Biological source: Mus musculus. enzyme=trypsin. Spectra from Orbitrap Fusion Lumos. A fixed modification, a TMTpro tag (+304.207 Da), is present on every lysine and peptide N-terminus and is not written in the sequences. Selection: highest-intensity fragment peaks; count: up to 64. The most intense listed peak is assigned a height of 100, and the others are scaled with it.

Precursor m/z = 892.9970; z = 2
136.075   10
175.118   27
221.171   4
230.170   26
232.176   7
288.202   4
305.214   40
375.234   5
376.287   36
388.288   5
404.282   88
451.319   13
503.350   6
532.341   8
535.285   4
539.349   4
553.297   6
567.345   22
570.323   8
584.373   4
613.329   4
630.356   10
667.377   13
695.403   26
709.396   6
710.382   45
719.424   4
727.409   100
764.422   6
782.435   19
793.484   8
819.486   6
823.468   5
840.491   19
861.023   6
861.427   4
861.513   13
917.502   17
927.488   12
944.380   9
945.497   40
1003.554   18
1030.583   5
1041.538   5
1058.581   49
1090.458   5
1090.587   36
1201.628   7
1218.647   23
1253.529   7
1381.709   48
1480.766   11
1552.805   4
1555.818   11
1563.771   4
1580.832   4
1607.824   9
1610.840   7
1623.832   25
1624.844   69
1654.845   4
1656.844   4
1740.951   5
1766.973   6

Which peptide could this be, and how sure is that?
- VYQSYLPPGTSLR	99%

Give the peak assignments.
immonium Y (136.075), y1 (175.118), y2 (288.202), cleaved tag (305.214), y3 (375.234), a1 (376.287), b1 (404.282), a2 (539.349), internal PPGTSL (553.297), b2 (567.345), y6-NH3 (613.329), y6 (630.356), b3 (695.403), y7-H2O (709.396), y7-NH3 (710.382), y7 (727.409), b4-H2O (764.422), b4 (782.435), y8-NH3 (823.468), y8 (840.491), a5 (917.502), b5-H2O (927.488), b5 (945.497), y9 (1003.554), a6 (1030.583), b6 (1058.581), y10 (1090.587), y11-NH3 (1201.628), y11 (1218.647), y12 (1381.709), b11-NH3 (1480.766)